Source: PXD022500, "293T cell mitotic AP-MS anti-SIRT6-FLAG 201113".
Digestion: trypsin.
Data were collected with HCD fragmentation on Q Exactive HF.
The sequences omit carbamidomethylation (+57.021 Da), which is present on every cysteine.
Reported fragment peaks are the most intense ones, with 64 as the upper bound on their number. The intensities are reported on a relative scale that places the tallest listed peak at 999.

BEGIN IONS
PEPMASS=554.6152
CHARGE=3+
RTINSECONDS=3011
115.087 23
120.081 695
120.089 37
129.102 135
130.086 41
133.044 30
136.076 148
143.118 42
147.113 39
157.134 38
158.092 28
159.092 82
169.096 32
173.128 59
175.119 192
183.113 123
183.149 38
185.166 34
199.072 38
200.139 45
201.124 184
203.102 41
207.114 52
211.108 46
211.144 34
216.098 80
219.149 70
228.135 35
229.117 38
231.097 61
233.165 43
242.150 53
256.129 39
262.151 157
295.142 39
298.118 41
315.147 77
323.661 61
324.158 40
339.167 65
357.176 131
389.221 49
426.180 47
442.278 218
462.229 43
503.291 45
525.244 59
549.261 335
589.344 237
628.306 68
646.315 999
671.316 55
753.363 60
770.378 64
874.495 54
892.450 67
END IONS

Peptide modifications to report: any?
No, there is none to report.

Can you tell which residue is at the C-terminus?
Residue: arginine (R).

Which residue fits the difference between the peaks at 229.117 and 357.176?
Peak-to-peak difference 128.059; matches glutamine (Q), residue mass 128.059.

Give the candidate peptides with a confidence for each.
EVQWQVFVPSAESR
Estimated confidence: 99%
Close rivals: none close

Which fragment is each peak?
120.081: immonium F
158.092: y1-NH3
159.092: immonium W
175.119: y1
200.139: internal VQ-CO
201.124: a2
211.108: b2-H2O
228.135: internal VQ
229.117: b2
256.129: internal PSA
262.151: y2
315.147: y6-NH3++
323.661: y6++
339.167: b3-H2O
357.176: b3
462.229: y4
525.244: b4-H2O
549.261: y5
628.306: y6-H2O
646.315: y6
671.316: b5
753.363: b6-NH3
770.378: b6
892.450: y8

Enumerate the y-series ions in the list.
y1, y2, y4, y5, y6 and y8.

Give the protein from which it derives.
Nischarin (NISCH, Q9Y2I1), residues 1466 to 1479.

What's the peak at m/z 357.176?
The signal at m/z 357.176 is annotated b3: the first 3 residues (EVQ), charge 1+.

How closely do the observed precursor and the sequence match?
Taking 554.6142 as the calculated m/z, the error equals +1.7 ppm.